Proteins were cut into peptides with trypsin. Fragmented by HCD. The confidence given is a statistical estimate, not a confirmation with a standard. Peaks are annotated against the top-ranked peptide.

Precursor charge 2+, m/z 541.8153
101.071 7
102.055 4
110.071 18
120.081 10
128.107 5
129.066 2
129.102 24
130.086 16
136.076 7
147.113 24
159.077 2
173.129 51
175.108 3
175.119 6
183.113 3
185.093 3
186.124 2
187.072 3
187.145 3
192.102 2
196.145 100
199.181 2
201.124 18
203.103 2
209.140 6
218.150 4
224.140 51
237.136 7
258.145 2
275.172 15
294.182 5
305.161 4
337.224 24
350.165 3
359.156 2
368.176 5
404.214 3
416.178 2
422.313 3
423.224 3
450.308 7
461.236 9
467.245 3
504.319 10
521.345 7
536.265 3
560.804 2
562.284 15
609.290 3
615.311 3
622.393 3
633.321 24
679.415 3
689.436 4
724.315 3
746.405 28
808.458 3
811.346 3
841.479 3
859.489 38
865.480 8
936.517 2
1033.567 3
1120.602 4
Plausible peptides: unknown